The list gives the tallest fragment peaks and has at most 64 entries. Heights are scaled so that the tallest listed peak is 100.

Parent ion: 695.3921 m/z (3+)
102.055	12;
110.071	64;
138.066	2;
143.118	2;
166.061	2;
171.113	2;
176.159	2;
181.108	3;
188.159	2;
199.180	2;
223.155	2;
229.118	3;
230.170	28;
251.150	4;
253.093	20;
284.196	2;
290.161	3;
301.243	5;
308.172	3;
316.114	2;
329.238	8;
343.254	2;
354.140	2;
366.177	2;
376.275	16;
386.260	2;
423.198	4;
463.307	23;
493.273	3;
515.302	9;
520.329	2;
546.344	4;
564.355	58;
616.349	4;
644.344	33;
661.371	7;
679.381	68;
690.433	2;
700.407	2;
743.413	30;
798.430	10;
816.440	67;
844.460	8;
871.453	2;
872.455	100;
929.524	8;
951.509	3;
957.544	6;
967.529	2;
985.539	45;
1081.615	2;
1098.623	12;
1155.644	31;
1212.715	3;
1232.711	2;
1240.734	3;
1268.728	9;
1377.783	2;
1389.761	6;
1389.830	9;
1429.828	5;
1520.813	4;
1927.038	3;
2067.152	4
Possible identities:
1. [TMT6plex]-VGEEVEIIGLHDTSK[TMT6plex]: 0.99
Modified residues: a TMT 6/10/11-plex tag on the N-terminus and a TMT 6/10/11-plex tag on K15 | Elemental formula: C86[13C]8H156N20[15N]2O30 | Theoretical neutral mass: 2083.1567 Da | Bond coverage: 14 of 14 | Protein: Elongation factor Tu (tuf, P64028) | Position in protein: 239-253 | Measured neutral mass: 2083.154 Da | Order not shown by the fragments: none
Fragment annotation:
376.275,y1
463.307,y2
564.355,y3
679.381,y4
816.440,y5
929.524,y6
1212.715,y9
329.238,b1
386.260,b2
515.302,b3
644.344,b4
743.413,b5
872.455,b6
985.539,b7
1098.623,b8
1155.644,b9
1268.728,b10
1520.813,b12
223.155,y2-18^2+
546.344,y3-18
661.371,y4-18
798.430,y5-18
1081.615,y8-18
967.529,b7-18
301.243,a1
616.349,a4
844.460,a6
957.544,a7
1240.734,a10
143.118,IG-28 internal
171.113,IG internal
229.118,EV internal
251.150,LH internal
253.093,HD internal
284.196,IIG internal
308.172,GLH internal
316.114,GEE internal
354.140,HDT internal
366.177,LHD internal
423.198,GLHD internal
102.055,imm. E
110.071,imm. H
230.170,whole tag

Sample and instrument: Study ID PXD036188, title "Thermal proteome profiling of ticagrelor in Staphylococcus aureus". Sample organism: Staphylococcus aureus. The sample: tmt mix: ticagrelor doses and temperatures (2D thermal proteome profiling). The protease used was trypsin. The measurements were made on Q Exactive.